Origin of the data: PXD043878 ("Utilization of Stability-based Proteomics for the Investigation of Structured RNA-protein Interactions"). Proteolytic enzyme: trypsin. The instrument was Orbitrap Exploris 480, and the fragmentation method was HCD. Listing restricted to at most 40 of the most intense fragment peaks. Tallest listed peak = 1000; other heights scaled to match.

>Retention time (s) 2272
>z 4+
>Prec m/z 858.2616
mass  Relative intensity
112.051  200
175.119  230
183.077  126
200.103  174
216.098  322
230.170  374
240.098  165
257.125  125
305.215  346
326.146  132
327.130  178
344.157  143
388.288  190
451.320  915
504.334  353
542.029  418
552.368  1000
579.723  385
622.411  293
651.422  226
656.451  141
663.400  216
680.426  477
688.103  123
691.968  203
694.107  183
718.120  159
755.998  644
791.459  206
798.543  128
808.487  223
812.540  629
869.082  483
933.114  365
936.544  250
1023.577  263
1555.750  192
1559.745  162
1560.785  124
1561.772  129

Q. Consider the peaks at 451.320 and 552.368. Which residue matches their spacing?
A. Observed 101.048, residue mass 101.048, matched to threonine (T).

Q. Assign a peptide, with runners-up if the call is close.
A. [TMTpro]-K[TMTpro]K[TMTpro]AAAQLLQSQAQQSGAQQTK[TMTpro], secure, 99%

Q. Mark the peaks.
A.
m/z 451.320: y1
m/z 552.368: y2
m/z 680.426: y3
m/z 808.487: y4
m/z 936.544: y6
m/z 1023.577: y7
m/z 656.451: b4^2
m/z 691.968: b5^2
m/z 755.998: b6^2
m/z 504.334: b6^3
m/z 812.540: b7^2
m/z 542.029: b7^3
m/z 869.082: b8^2
m/z 579.723: b8^3
m/z 933.114: b9^2
m/z 622.411: b9^3
m/z 651.422: b10^3
m/z 694.107: b11^3
m/z 663.400: y3-NH3
m/z 791.459: y4-NH3
m/z 200.103: internal-AQ
m/z 216.098: internal-QS
m/z 257.125: internal-QQ
m/z 326.146: internal-QSQ-H2O
m/z 344.157: internal-QSQ
m/z 305.215: intact tag

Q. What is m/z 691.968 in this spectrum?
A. The signal at m/z 691.968 is annotated b5^2: the first 5 residues (KKAAA), charge 2+.

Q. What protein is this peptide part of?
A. Septin-11 (SEPTIN11, Q9NVA2), residues 398 to 418.

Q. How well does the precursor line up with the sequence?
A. Computed m/z 858.2625, giving -1.1 ppm error.